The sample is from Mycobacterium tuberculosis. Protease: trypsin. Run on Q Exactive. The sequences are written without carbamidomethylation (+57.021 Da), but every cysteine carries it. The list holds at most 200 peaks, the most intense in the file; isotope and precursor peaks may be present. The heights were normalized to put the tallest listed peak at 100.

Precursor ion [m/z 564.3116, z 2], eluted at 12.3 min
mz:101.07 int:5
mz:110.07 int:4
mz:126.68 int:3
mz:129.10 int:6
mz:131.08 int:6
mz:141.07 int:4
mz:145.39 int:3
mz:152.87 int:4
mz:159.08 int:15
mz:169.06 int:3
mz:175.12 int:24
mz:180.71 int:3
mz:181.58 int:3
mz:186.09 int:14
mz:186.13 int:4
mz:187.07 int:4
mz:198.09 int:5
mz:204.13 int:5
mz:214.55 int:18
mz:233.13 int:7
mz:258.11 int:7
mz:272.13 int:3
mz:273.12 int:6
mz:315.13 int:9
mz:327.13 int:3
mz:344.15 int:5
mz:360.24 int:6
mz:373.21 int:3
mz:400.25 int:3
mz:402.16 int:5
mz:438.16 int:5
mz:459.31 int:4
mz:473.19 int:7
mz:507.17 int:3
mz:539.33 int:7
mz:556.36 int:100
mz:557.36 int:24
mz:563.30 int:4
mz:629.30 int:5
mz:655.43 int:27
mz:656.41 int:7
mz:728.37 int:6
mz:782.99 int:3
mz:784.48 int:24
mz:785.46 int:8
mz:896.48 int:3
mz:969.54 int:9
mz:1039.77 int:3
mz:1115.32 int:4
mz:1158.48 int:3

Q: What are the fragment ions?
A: y1 +R (175.12); y3 +GK (360.24); y4 +V (459.31); y5 +P (556.36); y6 +V (655.43); y7 +E (784.48); y9 +GQ (969.54); b2 +AS (159.08); b4 +GQ (344.15); b5 +E (473.19); y5-NH3 (539.33); b2-H2O (141.07); b3-H2O (198.09); b4-NH3 (327.13); a2 (131.08); int(GQ) (186.09); int(GK) (186.13); int(QE) (258.11); int(SGQ) (273.12); int(GQE) (315.13); int(SGQE) (402.16); imm Q (101.07); y5+i (557.36)

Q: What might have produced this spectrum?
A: ASGQEVPVGKR
Probability: 99%
Other possibilities: n/a

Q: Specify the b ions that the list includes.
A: b2, b4 and b5.

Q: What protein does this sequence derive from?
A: Chaperone protein HtpG (htpG, P9WMJ7), residues 571 to 581.

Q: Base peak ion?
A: The m/z 556.36 peak is y5, meaning the last 5 residues (PVGKR), charge 1+.

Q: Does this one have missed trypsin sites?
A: 1 (after K10).